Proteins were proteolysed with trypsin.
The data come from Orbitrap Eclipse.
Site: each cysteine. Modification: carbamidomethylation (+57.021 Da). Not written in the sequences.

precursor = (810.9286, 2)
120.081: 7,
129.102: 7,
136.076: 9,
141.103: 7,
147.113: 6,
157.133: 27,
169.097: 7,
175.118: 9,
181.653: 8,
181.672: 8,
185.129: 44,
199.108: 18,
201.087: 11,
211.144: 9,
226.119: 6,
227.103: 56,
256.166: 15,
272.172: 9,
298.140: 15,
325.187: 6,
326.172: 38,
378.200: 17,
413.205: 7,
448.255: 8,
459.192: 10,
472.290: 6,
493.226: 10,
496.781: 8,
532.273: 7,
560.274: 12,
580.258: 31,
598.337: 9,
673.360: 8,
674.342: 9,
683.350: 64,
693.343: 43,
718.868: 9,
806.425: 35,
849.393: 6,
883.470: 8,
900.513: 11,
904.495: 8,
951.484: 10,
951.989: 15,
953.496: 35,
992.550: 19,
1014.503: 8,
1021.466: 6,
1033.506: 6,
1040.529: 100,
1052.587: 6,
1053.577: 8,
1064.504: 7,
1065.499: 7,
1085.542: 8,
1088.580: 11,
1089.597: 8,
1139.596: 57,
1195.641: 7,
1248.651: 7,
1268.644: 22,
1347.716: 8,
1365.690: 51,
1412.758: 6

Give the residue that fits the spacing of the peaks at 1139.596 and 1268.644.
Spacing 129.048 -> glutamate (E), residue mass 129.043.

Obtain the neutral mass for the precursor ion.
Multiplying (m/z − 1.00728) by 2 gives a neutral mass of 1619.843 Da.

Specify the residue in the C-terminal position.
Lysine (K).

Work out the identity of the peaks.
147.113 y(1); 378.200 y(4); 493.226 y(5); 580.258 y(6); 693.343 y(7); 806.425 y(8); 953.496 y(9); 1040.529 y(10); 1139.596 y(11); 1268.644 y(12); 1365.690 y(13); 683.350 y(13)^2+; 718.868 y(14)^2+; 185.129 b(2); 256.166 b(3); 129.102 y(1)-H2O; 674.342 y(13)-H2O^2+; 157.133 a(2); 141.103 internal-AP-CO; 169.097 internal-AP; 199.108 internal-PE-CO; 227.103 internal-PE; 298.140 internal-APE; 326.172 internal-PEV; 413.205 internal-PEVS; 560.274 internal-PEVSF; 673.360 internal-PEVSFI; 120.081 imm(F)

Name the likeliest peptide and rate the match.
1) LAAPEVSFILSDSGSK, 0.99
Another precursor seems to contribute: IAESAVMGSHVVALCGEVFPVTR, charge 3, m/z 810.42; its peaks: 175.118 y(1); 472.290 y(4); 904.495 y(8); 1248.651 y(11); 1347.716 y(12)